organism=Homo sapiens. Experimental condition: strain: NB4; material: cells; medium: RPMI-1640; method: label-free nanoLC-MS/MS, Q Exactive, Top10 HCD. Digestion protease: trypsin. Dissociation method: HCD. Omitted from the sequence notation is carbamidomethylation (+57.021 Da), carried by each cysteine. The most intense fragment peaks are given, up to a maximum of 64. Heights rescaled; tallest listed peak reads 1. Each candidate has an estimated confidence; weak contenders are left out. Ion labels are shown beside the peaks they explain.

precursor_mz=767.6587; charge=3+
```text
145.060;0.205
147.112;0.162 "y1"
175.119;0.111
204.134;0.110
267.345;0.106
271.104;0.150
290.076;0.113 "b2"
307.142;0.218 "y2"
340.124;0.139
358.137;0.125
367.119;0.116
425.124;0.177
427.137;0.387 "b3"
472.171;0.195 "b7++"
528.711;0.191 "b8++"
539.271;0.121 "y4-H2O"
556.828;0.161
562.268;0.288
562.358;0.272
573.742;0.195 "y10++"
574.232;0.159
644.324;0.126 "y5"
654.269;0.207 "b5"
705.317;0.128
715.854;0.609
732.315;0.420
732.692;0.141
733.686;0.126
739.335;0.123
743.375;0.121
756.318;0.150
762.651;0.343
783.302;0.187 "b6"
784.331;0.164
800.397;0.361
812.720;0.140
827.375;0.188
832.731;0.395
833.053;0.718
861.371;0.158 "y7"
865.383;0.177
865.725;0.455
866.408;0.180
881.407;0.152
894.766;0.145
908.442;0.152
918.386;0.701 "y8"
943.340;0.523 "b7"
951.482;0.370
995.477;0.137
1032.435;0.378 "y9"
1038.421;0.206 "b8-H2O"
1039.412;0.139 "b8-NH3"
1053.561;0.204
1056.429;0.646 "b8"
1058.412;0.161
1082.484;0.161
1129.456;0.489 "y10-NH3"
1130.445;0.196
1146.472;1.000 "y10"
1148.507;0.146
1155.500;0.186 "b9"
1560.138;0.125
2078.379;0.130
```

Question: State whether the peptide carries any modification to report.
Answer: None.

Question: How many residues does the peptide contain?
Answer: Peptide length = 19 residues.

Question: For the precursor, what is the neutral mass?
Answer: 2299.954 Da, which is the difference m/z − 1.00728 multiplied by 3.

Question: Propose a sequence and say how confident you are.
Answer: ECHINECLVNNGGCSHICK
Est. probability: 99%